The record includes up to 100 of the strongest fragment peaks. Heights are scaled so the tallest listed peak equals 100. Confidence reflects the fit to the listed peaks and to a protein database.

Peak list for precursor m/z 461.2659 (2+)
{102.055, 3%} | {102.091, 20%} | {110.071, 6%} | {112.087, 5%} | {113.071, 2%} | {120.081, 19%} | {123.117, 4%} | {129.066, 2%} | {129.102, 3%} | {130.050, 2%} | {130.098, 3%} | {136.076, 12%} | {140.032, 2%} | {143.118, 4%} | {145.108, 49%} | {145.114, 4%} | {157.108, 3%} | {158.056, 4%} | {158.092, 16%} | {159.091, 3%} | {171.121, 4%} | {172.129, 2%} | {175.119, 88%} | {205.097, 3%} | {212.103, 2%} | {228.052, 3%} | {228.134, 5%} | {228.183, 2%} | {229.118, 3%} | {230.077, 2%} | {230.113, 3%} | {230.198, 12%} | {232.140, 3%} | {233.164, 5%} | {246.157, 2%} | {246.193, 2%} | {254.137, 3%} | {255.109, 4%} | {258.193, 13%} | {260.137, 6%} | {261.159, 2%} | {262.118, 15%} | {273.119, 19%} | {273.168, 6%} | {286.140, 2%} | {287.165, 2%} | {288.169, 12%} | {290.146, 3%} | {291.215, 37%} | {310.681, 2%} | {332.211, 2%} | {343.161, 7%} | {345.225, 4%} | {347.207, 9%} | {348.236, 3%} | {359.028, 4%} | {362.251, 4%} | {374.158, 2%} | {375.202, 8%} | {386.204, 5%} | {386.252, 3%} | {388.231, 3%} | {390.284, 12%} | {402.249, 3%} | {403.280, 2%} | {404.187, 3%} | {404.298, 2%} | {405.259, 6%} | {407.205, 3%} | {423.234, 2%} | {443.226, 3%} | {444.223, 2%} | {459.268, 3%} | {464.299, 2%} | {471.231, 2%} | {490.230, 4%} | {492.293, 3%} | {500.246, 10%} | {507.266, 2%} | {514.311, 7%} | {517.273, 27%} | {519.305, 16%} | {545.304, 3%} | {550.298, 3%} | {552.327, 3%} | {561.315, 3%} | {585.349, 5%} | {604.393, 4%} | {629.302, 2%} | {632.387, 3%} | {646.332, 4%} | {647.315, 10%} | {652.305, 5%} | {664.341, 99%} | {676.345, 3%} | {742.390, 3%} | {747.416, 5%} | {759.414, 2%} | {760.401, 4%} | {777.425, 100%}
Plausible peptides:
* (+144.10)-IFGGLDR (prob. 90%)
Chemical formula: C39[13C]3H68N11[15N]O11 | Monoisotopic mass: 920.5202 Da | Precursor error: -3.1 ppm | Matched intensity: 54% | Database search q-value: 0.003 | Protein's organism: Mus musculus | Measured neutral mass: 920.517 Da | Order not fixed by the main ion series: none
Ions assigned:
imm R-NH3: 112.087
imm F: 120.081
whole tag: 145.108
y1-H2O+: 157.108
y1-NH3+: 158.092
y1+: 175.119
internal FG: 205.097
internal GGL: 228.134
internal LD: 229.118
a1+: 230.198
b1+: 258.193
internal FGG: 262.118
y2-NH3+: 273.119
internal GLD: 286.140
y2+: 290.146
internal GGLD: 343.161
internal FGGL: 375.202
y3-NH3+: 386.204
b2+: 405.259
y4-NH3+: 443.226
y5-NH3+: 500.246
y5+: 517.273
b4+: 519.305
a5+: 604.393
b5+: 632.387
y6-H2O+: 646.332
y6-NH3+: 647.315
y6+: 664.341
b6+: 747.416

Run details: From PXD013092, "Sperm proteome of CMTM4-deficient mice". Sample organism: Mus musculus. Conditions of this sample: material: sperm; itraq mix: Cmtm4 knockout and wild type. Proteins were digested with trypsin. Instrument | Q Exactive.